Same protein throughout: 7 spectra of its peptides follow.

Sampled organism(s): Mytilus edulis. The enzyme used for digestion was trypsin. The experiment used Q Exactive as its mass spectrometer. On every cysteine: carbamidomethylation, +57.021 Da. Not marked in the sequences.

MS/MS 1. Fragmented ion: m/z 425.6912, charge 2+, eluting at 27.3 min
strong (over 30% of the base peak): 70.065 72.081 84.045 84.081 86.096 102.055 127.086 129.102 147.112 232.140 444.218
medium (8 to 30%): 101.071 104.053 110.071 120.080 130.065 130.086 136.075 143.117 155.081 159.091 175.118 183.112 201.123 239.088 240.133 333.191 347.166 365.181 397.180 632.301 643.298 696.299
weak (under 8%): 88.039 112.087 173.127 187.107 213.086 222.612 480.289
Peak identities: 70.065 [imm(P)], 84.081 [imm(K-NH3)], 88.039 [imm(D)], 104.053 [imm(M)], 127.086 [a2], 129.102 [y1-H2O], 130.086 [y1-NH3], 147.112 [y1], 155.081 [b2], 159.091 [imm(W)], 333.191 [y2], 365.181 [y6-CH4SO^2+], 397.180 [y6^2+], 632.301 [y5-CH4SO], 696.299 [y5]
Hits:
  GPDM(ox)TWK	confident, 99%

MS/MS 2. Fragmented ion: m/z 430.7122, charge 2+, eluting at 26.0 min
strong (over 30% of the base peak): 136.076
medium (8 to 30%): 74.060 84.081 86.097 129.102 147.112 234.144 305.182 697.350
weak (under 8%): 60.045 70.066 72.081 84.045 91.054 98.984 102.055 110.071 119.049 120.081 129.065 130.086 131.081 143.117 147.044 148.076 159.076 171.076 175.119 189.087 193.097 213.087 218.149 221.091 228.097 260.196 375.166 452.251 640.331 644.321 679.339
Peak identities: 60.045 [imm(S)], 74.060 [imm(T)], 84.081 [imm(K-NH3)], 120.081 [imm(F)], 129.102 [y1-H2O], 130.086 [y1-NH3], 131.081 [AS-CO internal], 136.076 [imm(Y)], 147.112 [y1], 159.076 [AS internal], 171.076 [ST-H2O internal], 189.087 [ST internal], 193.097 [a2], 221.091 [b2], 234.144 [y2], 305.182 [y3], 452.251 [y4], 640.331 [y6], 679.339 [y7-H2O], 697.350 [y7]
Hits:
  YGSTFASK	confident, 99%

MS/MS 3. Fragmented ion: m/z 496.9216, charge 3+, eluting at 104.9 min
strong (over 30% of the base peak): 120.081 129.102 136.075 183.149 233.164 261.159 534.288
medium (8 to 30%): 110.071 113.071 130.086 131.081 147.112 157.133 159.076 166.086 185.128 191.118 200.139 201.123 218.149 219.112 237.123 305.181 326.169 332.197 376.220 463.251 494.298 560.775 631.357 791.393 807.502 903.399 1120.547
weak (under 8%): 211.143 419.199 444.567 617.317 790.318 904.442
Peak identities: 110.071 [imm(H)], 129.102 [y1-H2O], 130.086 [y1-NH3], 131.081 [a2], 136.075 [imm(Y)], 147.112 [y1], 159.076 [b2], 200.139 [y2-H2O], 201.123 [y2-NH3], 218.149 [y2], 326.169 [PID internal], 494.298 [y4], 560.775 [y9^2+], 617.317 [y10^2+], 631.357 [y5], 791.393 [y6], 1120.547 [y9]
Hits:
  GTPIDTLCHYLAK	confident, 99%

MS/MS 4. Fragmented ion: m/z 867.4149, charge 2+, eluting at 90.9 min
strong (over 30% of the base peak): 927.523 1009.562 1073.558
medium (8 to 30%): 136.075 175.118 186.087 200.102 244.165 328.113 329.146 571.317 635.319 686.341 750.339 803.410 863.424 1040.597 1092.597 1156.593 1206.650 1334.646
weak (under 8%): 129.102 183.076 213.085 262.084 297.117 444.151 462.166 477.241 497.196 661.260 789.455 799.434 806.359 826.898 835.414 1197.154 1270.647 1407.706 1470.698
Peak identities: 175.118 [y1], 183.076 [b2-NH3], 200.102 [b2], 329.146 [b3], 462.166 [EANM(ox) internal], 497.196 [b5-NH3], 571.317 [y5-CH4SO], 635.319 [y5], 661.260 [b6], 686.341 [y6-CH4SO], 750.339 [y6], 835.414 [p-CH4SO^2+], 863.424 [y7], 1009.562 [y9-CH4SO], 1073.558 [y9], 1156.593 [y10-CH4SO], 1270.647 [y11-CH4SO], 1334.646 [y11]
Hits:
  AQEANM(ox)PLLDAIM(ox)ER	confident, 99%

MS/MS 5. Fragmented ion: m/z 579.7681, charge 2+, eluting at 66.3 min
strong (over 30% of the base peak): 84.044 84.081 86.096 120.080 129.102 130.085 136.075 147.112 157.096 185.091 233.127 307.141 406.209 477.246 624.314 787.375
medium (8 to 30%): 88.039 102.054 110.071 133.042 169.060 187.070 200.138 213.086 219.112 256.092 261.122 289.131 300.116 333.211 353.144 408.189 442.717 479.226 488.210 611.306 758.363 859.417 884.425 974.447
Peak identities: 84.081 [imm(K-NH3)], 88.039 [imm(D)], 120.080 [imm(F)], 129.102 [y1-H2O], 130.085 [y1-NH3], 136.075 [imm(Y)], 147.112 [y1], 157.096 [a2], 185.091 [b2], 300.116 [b3], 333.211 [y3], 611.306 [y5], 758.363 [y6], 859.417 [y7], 974.447 [y8]
Hits:
  SPDTFYDSVK	confident, 98%
Probable second peptide in the scan: EGSPYFAVCK (2+, m/z 579.27): 187.070 [b2], 307.141 [y2], 406.209 [y3], 477.246 [y4], 624.314 [y5], 787.375 [y6], 884.425 [y7]

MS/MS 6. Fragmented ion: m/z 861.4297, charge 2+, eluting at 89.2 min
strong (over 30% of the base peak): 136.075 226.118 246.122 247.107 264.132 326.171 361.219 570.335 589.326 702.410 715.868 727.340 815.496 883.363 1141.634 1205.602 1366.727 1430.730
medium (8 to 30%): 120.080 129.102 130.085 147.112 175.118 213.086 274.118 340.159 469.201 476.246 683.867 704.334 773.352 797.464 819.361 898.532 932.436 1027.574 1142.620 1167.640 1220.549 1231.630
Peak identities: 136.075 [imm(Y)], 175.118 [y1], 264.132 [a2], 274.118 [b2-H2O], 340.159 [PQN internal], 361.219 [y3], 469.201 [PQNE internal], 476.246 [y4], 589.326 [y5], 683.867 [y12-CH4SO^2+], 702.410 [y6], 715.868 [y12^2+], 815.496 [y7], 898.532 [y8-CH4SO], 1027.574 [y9-CH4SO], 1205.602 [y10], 1366.727 [y12-CH4SO], 1430.730 [y12]
Hits:
  QYPQNEM(ox)LLLDVSR	confident, 99%

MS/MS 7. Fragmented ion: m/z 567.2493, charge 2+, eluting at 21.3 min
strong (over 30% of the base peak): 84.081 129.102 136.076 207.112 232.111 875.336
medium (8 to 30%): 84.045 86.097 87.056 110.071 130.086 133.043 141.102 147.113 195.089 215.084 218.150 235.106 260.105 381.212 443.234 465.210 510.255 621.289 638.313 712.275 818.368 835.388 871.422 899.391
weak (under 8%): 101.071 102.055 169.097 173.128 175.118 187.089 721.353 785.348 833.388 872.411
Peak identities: 84.045 [imm(E-H2O)], 84.081 [imm(K-NH3)], 87.056 [imm(N)], 101.071 [imm(Q)], 102.055 [imm(E)], 129.102 [y1-H2O], 130.086 [y1-NH3], 136.076 [imm(Y)], 147.113 [y1], 207.112 [a2], 218.150 [y2], 235.106 [b2], 381.212 [y3], 510.255 [y4], 621.289 [y5-NH3], 638.313 [y5], 721.353 [y6-CH4SO], 785.348 [y6], 835.388 [y7-CH4SO], 899.391 [y7]
Hits:
  AYNM(ox)QEYAK	confident, 99%

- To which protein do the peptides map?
  AASS (MEDL_1587, A0A8S3PRE3).

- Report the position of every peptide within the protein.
  AYNMQEYAK (74-82), AQEANMPLLDAIMER (123-137), YGSTFASK (299-306), QYPQNEMLLLDVSR (534-547), GPDMTWK (766-772), SPDTFYDSVK (782-791), GTPIDTLCHYLAK (823-835).

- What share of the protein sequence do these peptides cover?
  The peptides include 76 of the 939 residues of the protein (8%).